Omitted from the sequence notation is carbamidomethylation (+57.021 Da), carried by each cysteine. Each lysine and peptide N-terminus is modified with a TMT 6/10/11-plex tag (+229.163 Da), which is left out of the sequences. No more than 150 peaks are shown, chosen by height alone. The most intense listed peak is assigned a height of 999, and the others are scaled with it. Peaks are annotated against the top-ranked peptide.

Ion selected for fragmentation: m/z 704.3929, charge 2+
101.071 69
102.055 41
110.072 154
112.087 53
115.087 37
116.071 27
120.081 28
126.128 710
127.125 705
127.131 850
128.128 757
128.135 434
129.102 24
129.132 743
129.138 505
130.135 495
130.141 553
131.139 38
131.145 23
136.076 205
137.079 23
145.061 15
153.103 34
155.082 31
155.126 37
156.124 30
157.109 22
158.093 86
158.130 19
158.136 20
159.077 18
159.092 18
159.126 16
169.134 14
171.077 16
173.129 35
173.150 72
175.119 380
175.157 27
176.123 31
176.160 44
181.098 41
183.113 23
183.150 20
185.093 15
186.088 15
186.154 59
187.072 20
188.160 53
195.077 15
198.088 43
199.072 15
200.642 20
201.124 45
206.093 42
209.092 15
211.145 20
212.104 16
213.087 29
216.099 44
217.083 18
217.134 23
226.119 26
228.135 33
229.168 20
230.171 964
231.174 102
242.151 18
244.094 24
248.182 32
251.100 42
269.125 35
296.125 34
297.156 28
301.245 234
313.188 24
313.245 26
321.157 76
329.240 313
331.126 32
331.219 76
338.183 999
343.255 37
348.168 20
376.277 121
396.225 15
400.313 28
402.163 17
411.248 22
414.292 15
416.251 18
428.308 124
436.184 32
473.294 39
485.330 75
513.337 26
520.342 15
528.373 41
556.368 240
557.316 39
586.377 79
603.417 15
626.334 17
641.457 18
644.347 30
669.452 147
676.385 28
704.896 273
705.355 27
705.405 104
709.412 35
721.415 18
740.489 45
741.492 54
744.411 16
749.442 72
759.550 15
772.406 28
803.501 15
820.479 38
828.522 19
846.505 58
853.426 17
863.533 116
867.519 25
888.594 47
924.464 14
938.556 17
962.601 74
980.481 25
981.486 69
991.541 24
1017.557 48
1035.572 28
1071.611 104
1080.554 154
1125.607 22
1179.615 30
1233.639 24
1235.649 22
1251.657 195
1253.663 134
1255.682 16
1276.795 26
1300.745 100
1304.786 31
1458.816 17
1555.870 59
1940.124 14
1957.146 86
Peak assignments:
ion	m/z
immonium Q	101.071
immonium R-17	112.087
reporter	126.128
reporter	127.125
reporter	127.131
reporter	128.128
reporter	128.135
reporter	129.132
reporter	129.138
reporter	130.135
reporter	130.141
reporter	131.139
reporter	131.145
immonium Y	136.076
immonium Y isotope	137.079
y1-18	157.109
y1-17	158.093
y1	175.119
y1 isotope	176.123
internal VGA	228.135
tag ion	230.171
tag ion isotope	231.174
internal GAL	242.151
a1	301.245
internal GALA	313.188
y2-17	321.157
b1	329.240
internal SQD	331.126
y2	338.183
a2	400.313
internal ASQD	402.163
b2	428.308
y3-17	436.184
b3	485.330
a4	528.373
b4	556.368
a5	641.457
b5	669.452
b6	740.489
b8-17	938.556
y9	980.481
Candidates, best first:
- VVGALASQDYR (99%)
Modified residues: only the fixed ones; Chemical formula: C59[13C]4H103N16[15N]O19; Calculated mass: 1406.7721 Da; Share of listed intensity explained: 70%; Cleavages seen: 8 of 10; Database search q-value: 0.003; Protein's organism: Homo sapiens

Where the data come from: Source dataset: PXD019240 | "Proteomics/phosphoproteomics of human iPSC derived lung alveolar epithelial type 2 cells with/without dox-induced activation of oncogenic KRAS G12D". Organism of origin: Homo sapiens. Conditions of this sample: strain: iPSC line with NKX2-1 GFP and SFTPC tdTomato reporters; material: iPSC-derived alveolar epithelial type 2 cells; genotype: doxycycline-inducible KRAS G12D in AAVS1; extract: whole proteome; tmt mix: doxycycline vs vehicle. The digest was prepared with trypsin. Instrument for these spectra: Q Exactive HF-X. Fragment peaks have been charge-reduced to 1+ wherever their charge could be determined.